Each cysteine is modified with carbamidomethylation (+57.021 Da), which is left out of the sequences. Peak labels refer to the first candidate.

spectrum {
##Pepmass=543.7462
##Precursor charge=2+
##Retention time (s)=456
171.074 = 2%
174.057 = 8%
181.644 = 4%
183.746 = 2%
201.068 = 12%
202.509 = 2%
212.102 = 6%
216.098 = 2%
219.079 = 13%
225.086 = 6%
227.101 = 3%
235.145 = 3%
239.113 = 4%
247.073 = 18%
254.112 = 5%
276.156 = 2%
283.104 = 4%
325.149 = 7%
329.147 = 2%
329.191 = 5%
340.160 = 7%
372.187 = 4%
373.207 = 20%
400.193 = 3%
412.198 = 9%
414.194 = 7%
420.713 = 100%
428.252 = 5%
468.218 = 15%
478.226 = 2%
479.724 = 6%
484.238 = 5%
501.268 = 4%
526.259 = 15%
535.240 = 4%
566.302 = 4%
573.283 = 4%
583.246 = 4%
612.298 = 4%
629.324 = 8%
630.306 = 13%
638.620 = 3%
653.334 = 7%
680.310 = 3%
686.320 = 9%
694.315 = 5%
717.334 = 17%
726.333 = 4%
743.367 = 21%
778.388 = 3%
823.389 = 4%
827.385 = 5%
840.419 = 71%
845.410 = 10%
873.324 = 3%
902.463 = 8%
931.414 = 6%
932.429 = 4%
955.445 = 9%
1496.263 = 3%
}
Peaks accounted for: 212.10 (int(PN)), 219.08 (a(2)), 227.10 (int(PE)), 247.07 (b(2)), 276.16 (y(2)), 340.16 (int(PNQ)), 372.19 (y(6)^2), 373.21 (y(3)), 412.20 (y(7)-17^2), 420.71 (y(7)^2), 468.22 (int(PNQQ)), 478.23 (y(8)^2), 484.24 (y(4)-17), 501.27 (y(4)), 612.30 (y(5)-17), 629.32 (y(5)), 694.32 (int(PNQQPE)), 726.33 (y(6)-17), 743.37 (y(6)), 823.39 (y(7)-17), 840.42 (y(7)), 955.45 (y(8))
Proposed peptide: MDPNQQPEK
Reliability: 0.99
Molecular formula: C44H71N13O17S
Precursor error: -3.0 ppm
Bond coverage: 7 of 8
Observed mass: 1085.478 Da

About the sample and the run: Source organism: Saccharomyces cerevisiae. The enzyme used for digestion was trypsin. Fragmentation by HCD; spectra measured on Orbitrap Eclipse.